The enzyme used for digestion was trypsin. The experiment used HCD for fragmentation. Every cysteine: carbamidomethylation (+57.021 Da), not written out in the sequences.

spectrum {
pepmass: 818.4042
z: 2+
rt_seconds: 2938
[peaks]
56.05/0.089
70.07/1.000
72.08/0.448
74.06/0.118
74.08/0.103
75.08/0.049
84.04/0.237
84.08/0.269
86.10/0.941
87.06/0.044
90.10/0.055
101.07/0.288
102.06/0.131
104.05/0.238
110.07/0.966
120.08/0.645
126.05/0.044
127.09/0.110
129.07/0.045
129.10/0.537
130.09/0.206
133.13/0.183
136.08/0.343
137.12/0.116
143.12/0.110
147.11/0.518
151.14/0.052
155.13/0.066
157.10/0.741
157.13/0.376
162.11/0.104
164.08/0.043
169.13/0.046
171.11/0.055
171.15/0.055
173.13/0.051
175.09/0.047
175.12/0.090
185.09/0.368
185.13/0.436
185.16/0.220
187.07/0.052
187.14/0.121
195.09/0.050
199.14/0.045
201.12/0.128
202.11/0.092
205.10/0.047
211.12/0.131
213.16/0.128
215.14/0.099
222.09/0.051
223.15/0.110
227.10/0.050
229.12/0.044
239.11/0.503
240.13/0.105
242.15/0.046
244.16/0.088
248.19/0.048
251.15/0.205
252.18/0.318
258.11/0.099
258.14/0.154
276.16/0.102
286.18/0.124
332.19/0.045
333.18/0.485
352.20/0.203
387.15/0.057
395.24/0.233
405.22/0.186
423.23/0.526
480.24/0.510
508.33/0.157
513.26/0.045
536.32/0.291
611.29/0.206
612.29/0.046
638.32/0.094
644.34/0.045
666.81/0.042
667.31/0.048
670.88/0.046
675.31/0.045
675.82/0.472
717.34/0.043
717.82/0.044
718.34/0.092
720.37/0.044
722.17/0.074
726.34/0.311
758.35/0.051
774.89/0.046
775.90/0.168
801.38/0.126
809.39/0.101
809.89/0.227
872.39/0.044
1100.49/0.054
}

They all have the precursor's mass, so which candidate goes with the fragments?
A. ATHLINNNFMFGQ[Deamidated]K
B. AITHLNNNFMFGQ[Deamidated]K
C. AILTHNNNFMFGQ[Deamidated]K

The answer is AITHLNNNFMFGQ[Deamidated]K, option B. Number of matched b and y ions: 11 for A, 15 for B and 12 for C.

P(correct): 99%
Marked peaks: immonium T (74.06), immonium K-NH3 (84.08), immonium L/I (86.10), immonium N (87.06), immonium M (104.05), immonium H (110.07), immonium F (120.08), y1-H2O (129.10), y1-NH3 (130.09), y1 (147.11), a2 (157.13), b2 (185.13), GQ[Deamidated] internal (187.07), IT-CO internal (187.14), FG internal (205.10), TH-CO internal (211.12), IT internal (215.14), HL-CO internal (223.15), TH internal (239.11), HL internal (251.15), y2-H2O (258.14), y2 (276.16), b3 (286.18), y3 (333.18), ITH internal (352.20), a4 (395.24), b4-H2O (405.22), b4 (423.23), y4 (480.24), a5 (508.33), b9++ (513.26), b5 (536.32), y5 (611.29), y11-NH3++ (667.31), y11++ (675.82), y12-H2O++ (717.34), y12-NH3++ (717.82), y12++ (726.34), y6 (758.35), prec-H2O++ (809.39), prec-NH3++ (809.89), y7 (872.39), y9 (1100.49)